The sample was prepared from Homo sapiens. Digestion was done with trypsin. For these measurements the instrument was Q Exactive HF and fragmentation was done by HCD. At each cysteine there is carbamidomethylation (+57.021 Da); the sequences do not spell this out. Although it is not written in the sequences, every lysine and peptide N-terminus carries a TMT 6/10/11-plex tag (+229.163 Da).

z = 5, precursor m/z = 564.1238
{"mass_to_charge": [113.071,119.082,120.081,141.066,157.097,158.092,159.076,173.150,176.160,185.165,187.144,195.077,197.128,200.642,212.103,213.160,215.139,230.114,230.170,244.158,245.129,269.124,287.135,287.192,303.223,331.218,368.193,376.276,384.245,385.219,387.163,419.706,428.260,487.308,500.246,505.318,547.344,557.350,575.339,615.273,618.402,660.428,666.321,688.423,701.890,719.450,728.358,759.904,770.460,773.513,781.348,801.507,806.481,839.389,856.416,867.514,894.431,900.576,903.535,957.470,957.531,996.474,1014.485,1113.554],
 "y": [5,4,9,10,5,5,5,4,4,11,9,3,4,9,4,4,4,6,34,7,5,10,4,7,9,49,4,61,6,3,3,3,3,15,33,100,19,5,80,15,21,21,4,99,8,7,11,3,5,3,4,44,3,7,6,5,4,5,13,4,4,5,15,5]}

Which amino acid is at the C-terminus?
The residue is lysine (K).

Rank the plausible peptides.
TPFLLVGTQIDLRDDPSTIEK [0.99]

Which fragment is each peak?
immonium F = 120.081, int GT-H2O = 141.066, int VG = 157.097, int GT = 159.076, int LV-CO = 185.165, int TI-CO = 187.144, int TI-H2O = 197.128, int TQ-H2O = 212.103, int LV = 213.160, int TI = 215.139, int TQ = 230.114, intact tag = 230.170, y2-H2O++ = 244.158, int PF = 245.129, int GTQ-H2O = 269.124, int GTQ = 287.135, a1 = 303.223, b1 = 331.218, y1 = 376.276, int DLR = 385.219, int RDD = 387.163, y2-H2O = 487.308, int DLRD = 500.246, y2 = 505.318, a3 = 547.344, b3 = 575.339, y3 = 618.402, a4 = 660.428, b4 = 688.423, y10++ = 701.890, y4 = 719.450, a5 = 773.513, b5 = 801.507, y5 = 806.481, b6 = 900.576, y6 = 903.535, b15++ = 957.531

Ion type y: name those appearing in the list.
y1, y2, y3, y4, y5, y6 and y10.